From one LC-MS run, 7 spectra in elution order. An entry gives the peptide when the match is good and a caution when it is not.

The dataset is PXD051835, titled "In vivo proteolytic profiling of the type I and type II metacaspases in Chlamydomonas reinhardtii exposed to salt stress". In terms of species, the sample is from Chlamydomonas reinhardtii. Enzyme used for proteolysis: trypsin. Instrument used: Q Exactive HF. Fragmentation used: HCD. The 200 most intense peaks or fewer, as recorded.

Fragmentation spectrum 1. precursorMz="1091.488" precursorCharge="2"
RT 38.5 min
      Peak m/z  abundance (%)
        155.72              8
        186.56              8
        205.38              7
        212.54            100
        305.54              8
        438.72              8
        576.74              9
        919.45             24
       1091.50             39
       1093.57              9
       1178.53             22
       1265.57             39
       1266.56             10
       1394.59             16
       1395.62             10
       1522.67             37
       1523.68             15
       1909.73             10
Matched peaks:
* 919.45 = y11
* 1178.53 = y14 +SGD
* 1265.57 = y15 +S
* 1522.67 = y18 +GAE
* 1523.68 = y18 isotope
Candidates, best first:
1. VTASGNEGAESSGDSGTGGGGGTLR with an M+1 precursor | 60%
2. anything else | 40%

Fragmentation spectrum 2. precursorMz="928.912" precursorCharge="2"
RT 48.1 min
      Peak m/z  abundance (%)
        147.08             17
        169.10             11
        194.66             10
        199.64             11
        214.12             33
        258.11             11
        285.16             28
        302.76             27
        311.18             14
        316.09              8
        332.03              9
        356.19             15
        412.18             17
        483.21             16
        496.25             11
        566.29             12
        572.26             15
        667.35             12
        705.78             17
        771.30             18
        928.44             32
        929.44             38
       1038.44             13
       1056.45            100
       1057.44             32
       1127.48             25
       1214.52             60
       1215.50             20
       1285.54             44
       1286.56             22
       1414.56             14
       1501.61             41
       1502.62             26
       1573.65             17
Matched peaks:
* 147.08 = y1 +Q
* 771.30 = y7
* 1056.45 = y10 +PTS
* 1127.48 = y11 +A
* 1214.52 = y12 +S
* 1285.54 = y13 +A
* 1501.61 = y15 +SE
* 214.12 = b3 +AAA
* 285.16 = b4 +A
* 356.19 = b5 +A
* 572.26 = b7 +SE
* 1038.44 = y10-H2O
* 169.10 = AP internal
* 1502.62 = y15 isotope
Candidates, best first:
1. AAAAASEASAPTSPTSSTEQ and a sodium ion in place of a proton (+21.982 Da), position not fixed by the fragments | 40%
2. anything else | 60%

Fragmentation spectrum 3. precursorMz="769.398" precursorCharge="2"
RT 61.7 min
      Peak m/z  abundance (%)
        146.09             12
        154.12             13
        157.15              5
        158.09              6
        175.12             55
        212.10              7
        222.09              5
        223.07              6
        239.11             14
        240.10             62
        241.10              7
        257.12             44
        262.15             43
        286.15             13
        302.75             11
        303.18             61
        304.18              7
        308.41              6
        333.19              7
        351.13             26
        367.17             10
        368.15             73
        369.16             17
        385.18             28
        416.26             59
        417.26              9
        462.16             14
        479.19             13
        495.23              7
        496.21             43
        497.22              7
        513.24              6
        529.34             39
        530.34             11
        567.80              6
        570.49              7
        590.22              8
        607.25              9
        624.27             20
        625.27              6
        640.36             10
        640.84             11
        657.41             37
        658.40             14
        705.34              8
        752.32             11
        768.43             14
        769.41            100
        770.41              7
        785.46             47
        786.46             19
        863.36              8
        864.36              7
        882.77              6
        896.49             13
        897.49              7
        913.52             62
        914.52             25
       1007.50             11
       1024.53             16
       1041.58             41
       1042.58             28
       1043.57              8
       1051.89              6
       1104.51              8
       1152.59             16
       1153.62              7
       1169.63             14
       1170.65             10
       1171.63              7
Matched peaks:
* 175.12 = y1 +R
* 913.52 = y8
* 1041.58 = y9 +Q
* 1169.63 = y10 +Q
* 239.11 = b2 +HT
* 368.15 = b3 +E
* 496.21 = b4 +Q
* 624.27 = b5 +Q
* 158.09 = y1-NH3
* 896.49 = y8-NH3
* 640.84 = y11-H2O²⁺
* 479.19 = b4-NH3
* 607.25 = b5-NH3
* 369.16 = b3 isotope
* 497.22 = b4 isotope
* 625.27 = b5 isotope
* 897.49 = y8-NH3 isotope
* 914.52 = y8 isotope
* 1042.58 = y9 isotope
Candidates, best first:
1. HTEQQLRAAQQAR with an M+1 precursor | 50%
2. HTEQQLRAAQQ[Deamidated]AR | 5%
3. anything else | 45%
A deamidated peptide is hard to tell from a heavier isotope of the unmodified one.

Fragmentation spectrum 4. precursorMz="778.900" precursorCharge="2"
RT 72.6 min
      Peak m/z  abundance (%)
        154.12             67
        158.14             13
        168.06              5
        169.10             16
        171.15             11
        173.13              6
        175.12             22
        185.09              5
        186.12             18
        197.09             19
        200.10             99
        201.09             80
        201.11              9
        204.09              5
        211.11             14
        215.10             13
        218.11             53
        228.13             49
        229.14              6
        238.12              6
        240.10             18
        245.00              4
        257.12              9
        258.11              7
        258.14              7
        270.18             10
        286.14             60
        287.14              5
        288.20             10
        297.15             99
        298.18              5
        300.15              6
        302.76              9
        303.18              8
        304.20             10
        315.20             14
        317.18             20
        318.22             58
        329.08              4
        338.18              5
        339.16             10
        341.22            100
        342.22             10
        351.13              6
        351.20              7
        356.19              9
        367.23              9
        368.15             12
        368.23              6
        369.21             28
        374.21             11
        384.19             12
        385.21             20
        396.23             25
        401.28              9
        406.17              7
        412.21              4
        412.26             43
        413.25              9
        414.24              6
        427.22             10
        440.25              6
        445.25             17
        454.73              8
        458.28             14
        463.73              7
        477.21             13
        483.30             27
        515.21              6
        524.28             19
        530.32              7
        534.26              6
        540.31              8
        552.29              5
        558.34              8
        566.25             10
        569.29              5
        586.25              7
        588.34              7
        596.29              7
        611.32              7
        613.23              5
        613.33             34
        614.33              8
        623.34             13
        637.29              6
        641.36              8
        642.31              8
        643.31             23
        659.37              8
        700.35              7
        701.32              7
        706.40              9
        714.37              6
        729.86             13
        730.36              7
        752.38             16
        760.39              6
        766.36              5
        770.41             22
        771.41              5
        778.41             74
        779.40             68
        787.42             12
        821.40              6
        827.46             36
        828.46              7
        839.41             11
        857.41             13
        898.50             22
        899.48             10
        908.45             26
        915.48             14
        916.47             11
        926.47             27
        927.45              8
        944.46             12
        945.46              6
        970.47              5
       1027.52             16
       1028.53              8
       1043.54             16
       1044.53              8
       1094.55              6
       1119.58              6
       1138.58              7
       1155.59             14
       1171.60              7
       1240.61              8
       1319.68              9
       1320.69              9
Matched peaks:
* 218.11 = y2 +QA
* 317.18 = y3 +V
* 445.25 = y4 +Q
* 613.33 = y6 +PA
* 700.35 = y7 +S
* 341.22 = b3 +AAK[Butyryl]
* 412.26 = b4 +A
* 483.30 = b5 +A
* 540.31 = b6 +G
* 641.36 = b7 +T
* 770.41 = b8 +E
* 944.46 = b10 +SS
* 1240.61 = b13 +PAQ
* 200.10 = y2-H2O
* 201.09 = y2-NH3
* 300.15 = y3-NH3
* 596.29 = y6-NH3
* 623.34 = b7-H2O
* 752.38 = b8-H2O
* 839.41 = b9-H2O
* 926.47 = b10-H2O
* 927.45 = b10-NH3
* 463.73 = b10-H2O²⁺
* 1094.55 = b12-H2O
* 916.47 = a10
* 297.15 = PAQ internal
* 384.19 = SPAQ internal
* 396.23 = PAQV internal
* 201.11 = y2-H2O isotope
* 342.22 = b3 isotope
* 771.41 = b8 isotope
* 945.46 = b10 isotope
Candidates, best first:
1. AAK[Butyryl]AAGTESSPAQVQA | 90%

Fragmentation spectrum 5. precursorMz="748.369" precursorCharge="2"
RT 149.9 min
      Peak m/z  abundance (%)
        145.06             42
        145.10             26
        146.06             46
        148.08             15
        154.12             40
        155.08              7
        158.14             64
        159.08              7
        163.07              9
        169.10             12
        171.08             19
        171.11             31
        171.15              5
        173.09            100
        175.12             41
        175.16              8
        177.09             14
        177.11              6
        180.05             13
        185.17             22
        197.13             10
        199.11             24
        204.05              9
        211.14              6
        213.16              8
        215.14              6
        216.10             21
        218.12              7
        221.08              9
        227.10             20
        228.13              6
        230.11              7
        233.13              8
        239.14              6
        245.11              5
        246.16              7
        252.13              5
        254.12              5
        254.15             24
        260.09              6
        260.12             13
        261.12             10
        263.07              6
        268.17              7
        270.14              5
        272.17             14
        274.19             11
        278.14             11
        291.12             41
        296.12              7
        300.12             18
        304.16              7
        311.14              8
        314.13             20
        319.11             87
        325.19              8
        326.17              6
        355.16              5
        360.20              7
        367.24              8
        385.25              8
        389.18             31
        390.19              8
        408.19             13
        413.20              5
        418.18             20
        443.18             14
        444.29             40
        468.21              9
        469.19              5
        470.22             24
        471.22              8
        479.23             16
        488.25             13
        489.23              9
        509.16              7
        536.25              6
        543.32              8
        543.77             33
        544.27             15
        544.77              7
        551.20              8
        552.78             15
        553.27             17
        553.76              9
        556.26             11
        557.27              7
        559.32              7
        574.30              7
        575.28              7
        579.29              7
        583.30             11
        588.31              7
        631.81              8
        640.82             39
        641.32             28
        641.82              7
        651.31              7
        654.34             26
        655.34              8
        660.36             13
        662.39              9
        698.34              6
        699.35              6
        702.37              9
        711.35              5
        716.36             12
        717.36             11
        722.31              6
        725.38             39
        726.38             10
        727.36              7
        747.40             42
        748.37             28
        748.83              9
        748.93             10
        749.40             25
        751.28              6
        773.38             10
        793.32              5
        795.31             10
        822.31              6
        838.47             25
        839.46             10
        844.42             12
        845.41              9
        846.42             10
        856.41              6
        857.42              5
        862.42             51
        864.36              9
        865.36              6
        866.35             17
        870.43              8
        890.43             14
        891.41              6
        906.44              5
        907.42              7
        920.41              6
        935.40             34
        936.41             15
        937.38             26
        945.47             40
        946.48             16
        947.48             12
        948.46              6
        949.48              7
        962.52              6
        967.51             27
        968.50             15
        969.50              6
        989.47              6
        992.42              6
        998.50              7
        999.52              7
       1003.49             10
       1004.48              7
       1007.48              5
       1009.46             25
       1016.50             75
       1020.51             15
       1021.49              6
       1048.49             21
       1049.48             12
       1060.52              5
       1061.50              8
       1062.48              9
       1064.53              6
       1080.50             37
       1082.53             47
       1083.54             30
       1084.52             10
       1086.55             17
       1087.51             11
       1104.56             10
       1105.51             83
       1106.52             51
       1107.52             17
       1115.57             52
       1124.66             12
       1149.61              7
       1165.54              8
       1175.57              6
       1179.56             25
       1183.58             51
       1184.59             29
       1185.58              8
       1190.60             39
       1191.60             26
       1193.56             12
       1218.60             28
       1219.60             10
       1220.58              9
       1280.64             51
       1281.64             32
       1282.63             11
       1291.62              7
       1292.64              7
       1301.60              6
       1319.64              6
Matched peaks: none
Candidates, best first: unassigned

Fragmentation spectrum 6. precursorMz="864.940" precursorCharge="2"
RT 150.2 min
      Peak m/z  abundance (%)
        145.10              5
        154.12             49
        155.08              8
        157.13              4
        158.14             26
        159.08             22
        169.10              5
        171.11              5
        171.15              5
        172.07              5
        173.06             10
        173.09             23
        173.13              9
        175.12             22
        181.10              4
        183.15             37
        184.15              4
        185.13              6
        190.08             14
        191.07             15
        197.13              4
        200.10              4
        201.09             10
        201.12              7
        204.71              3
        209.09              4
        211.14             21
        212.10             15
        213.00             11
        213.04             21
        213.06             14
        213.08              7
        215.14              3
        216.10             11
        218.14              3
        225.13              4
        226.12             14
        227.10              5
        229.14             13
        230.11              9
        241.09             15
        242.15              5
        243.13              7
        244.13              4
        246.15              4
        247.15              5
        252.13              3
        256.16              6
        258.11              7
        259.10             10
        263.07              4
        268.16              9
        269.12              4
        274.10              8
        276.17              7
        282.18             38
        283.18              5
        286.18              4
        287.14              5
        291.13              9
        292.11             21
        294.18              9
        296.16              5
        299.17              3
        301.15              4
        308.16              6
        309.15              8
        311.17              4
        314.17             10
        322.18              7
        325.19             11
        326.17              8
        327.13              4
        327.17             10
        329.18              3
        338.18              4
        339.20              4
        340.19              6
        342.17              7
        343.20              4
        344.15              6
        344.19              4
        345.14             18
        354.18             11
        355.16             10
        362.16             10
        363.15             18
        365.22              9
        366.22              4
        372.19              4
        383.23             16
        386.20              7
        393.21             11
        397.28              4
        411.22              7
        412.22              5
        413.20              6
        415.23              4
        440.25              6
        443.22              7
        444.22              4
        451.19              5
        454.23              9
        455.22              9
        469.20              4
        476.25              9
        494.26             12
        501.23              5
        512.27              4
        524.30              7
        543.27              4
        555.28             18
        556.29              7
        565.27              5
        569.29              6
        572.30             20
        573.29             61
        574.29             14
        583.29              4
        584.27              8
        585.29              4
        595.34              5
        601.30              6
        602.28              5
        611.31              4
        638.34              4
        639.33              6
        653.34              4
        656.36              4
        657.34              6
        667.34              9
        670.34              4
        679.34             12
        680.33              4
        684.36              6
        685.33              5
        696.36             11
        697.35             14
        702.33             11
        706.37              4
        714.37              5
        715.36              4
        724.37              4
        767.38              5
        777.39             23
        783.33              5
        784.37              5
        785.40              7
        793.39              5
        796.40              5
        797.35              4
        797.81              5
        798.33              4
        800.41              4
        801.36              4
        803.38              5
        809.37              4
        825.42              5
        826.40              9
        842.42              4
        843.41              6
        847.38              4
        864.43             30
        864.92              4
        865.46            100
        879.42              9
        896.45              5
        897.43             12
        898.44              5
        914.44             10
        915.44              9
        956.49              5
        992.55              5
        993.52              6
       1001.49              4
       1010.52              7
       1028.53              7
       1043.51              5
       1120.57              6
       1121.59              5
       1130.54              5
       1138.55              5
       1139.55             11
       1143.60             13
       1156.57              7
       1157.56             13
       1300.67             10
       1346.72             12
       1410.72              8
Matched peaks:
* 191.07 = y2 +GN[Deamidated]
* 292.11 = y3 +T
* 363.15 = y4 +A
* 573.29 = y6 +PI
* 702.33 = y7 +E
* 172.07 = b2 +GN
* 259.10 = b3 +S
* 372.19 = b4 +I
* 601.30 = b6 +QT
* 714.37 = b7 +I
* 843.41 = b8 +E
* 914.44 = b9 +A
* 1156.57 = b11 +LE
* 173.06 = y2-H2O
* 274.10 = y3-H2O
* 345.14 = y4-H2O
* 555.28 = y6-H2O
* 241.09 = b3-H2O
* 354.18 = b4-H2O
* 355.16 = b4-NH3
* 583.29 = b6-H2O
* 584.27 = b6-NH3
* 696.36 = b7-H2O
* 697.35 = b7-NH3
* 825.42 = b8-H2O
* 826.40 = b8-NH3
* 896.45 = b9-H2O
* 897.43 = b9-NH3
* 1010.52 = b10-NH3
* 1139.55 = b11-NH3
* 344.19 = a4
* 212.10 = ATG-H2O internal
* 230.11 = ATG internal
* 282.18 = PIA internal
* 296.16 = IEA-H2O internal
* 311.17 = SIQ-H2O internal
* 314.17 = IEA internal
* 329.18 = SIQ internal
* 411.22 = ALEP internal
* 440.25 = PIATG internal
* 443.22 = EALE internal
* 283.18 = PIA internal isotope
* 444.22 = EALE internal isotope
* 574.29 = y6 isotope
* 898.44 = b9-NH3 isotope
* 915.44 = b9 isotope
Candidates, best first:
1. GNSIQTIEALEPIATGN[Deamidated] | 45%
2. GNSIQTIEALEPIATGN with an M+1 precursor | 5%
3. anything else | 50%
A deamidated peptide is hard to tell from a heavier isotope of the unmodified one.

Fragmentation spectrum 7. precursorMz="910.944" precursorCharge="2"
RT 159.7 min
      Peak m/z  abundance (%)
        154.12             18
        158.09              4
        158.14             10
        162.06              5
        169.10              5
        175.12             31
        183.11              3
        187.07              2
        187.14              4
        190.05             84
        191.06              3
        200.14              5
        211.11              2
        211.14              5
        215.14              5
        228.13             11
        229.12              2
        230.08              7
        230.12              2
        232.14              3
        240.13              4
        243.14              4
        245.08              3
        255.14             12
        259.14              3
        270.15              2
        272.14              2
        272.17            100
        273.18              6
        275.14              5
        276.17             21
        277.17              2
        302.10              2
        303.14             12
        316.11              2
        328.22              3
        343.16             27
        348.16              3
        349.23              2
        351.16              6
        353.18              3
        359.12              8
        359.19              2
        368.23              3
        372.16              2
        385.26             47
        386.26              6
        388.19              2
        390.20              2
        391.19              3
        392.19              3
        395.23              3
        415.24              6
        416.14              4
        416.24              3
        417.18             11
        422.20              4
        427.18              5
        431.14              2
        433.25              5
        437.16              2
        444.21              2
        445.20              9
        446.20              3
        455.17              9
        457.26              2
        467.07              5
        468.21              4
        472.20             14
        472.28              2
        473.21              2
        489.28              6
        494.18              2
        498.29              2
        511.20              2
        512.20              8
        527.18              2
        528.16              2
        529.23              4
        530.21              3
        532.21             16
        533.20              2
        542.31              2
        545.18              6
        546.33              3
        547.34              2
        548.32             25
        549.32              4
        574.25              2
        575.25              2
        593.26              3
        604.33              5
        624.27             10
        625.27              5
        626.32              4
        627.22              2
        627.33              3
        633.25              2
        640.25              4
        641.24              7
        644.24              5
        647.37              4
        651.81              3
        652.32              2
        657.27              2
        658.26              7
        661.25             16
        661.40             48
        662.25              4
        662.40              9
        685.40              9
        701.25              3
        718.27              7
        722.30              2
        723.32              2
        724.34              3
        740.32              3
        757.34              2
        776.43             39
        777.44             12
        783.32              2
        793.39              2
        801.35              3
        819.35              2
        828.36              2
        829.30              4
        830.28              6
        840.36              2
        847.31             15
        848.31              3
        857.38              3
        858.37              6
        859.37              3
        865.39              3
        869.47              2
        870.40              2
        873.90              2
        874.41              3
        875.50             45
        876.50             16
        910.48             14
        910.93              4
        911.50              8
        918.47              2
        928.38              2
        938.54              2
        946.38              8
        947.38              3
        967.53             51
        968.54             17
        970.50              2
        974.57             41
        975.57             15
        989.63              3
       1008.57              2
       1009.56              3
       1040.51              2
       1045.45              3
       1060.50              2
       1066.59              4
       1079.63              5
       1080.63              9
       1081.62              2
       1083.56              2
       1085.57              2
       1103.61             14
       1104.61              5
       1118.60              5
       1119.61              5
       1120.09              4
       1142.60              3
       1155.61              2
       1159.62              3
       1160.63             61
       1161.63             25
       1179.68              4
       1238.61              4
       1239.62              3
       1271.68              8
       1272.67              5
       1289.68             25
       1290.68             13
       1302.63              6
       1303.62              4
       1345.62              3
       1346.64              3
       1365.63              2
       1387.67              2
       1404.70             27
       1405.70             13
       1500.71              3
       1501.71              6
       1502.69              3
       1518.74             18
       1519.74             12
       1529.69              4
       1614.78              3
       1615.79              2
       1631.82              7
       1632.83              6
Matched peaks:
* 175.12 = y1 +R
* 272.17 = y2 +P
* 385.26 = y3 +I
* 548.32 = y4 +Y
* 661.40 = y5 +L
* 776.43 = y6 +D
* 875.50 = y7 +V
* 974.57 = y8 +V
* 533.20 = b4
* 946.38 = b8
* 158.09 = y1-NH3
* 255.14 = y2-NH3
* 368.23 = y3-NH3
* 240.13 = b2-CH4SO
* 644.24 = b5-H2O
* 928.38 = b8-H2O
* 302.10 = DEG internal
* 343.16 = IND internal
* 359.12 = NDE internal
* 416.14 = NDEG internal
* 472.20 = INDE internal
* 273.18 = y2 isotope
* 386.26 = y3 isotope
* 473.21 = INDE internal isotope
* 549.32 = y4 isotope
* 662.40 = y5 isotope
* 777.44 = y6 isotope
* 876.50 = y7 isotope
* 947.38 = b8 isotope
* 975.57 = y8 isotope
Candidates, best first:
1. [Carbamyl]-M[Oxidation]INDEGQVVDLYIPR | 60%
2. anything else | 40%